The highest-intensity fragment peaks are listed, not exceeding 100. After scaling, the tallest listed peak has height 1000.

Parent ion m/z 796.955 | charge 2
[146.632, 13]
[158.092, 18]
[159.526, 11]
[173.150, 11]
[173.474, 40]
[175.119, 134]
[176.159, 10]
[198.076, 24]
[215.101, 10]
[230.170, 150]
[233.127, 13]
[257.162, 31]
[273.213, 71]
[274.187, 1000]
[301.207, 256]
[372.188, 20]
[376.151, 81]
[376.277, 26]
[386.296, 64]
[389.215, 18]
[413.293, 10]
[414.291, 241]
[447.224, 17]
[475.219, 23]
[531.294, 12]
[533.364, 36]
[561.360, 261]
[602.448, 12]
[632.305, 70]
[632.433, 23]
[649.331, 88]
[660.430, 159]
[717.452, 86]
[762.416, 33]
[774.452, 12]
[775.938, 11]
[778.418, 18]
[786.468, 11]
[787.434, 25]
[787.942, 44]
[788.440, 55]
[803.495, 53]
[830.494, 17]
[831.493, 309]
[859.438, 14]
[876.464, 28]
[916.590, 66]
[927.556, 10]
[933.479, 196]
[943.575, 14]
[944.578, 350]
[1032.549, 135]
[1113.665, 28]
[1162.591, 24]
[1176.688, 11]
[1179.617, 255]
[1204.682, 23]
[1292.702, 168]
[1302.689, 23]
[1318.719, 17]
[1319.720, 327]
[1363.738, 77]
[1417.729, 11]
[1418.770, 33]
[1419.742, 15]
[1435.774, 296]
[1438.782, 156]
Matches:
1. [TMT6plex]-AIFVGNLPYDVR - 99%
Chemical formula: C72[13C]4H118N17[15N]O19
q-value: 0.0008
Protein: RRM domain-containing protein (CHLRE_06g278239v5, A8J8W6)
Residues: 36-47
Stretches of unproven order: P8-Y9
Peaks accounted for: y1 = 175.119; y2 = 274.187; y3 = 389.215; y5 = 649.331; y6 = 762.416; y7 = 876.464; y8 = 933.479; y9 = 1032.549; y10 = 1179.617; y11 = 1292.702; b1 = 301.207; b2 = 414.291; b3 = 561.360; b4 = 660.430; b5 = 717.452; b6 = 831.493; b7 = 944.578; b10 = 1319.720; y1-17 = 158.092; y2-17 = 257.162; y3-17 = 372.188; y5-17 = 632.305; y7-17 = 859.438; y10-17 = 1162.591; b7-17 = 927.556; b10-17 = 1302.689; a1 = 273.213; a2 = 386.296; a3 = 533.364; a4 = 632.433; a6 = 803.495; precursor-18^2+ = 787.942; precursor-17^2+ = 788.440; int DV = 215.101; int PYD = 376.151; int PYDV = 475.219; tag ion = 230.170

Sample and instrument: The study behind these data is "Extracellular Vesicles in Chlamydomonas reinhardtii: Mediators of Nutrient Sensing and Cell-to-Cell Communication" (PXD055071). Taxon: Chlamydomonas reinhardtii. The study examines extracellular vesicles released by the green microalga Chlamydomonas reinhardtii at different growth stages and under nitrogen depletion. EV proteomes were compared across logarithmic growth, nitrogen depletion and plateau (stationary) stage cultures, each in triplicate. Sample details: material: extracellular vesicles from culture medium. Digestion protease: trypsin. The peptide ions were fragmented by HCD; the mass spectrometer was Orbitrap Fusion.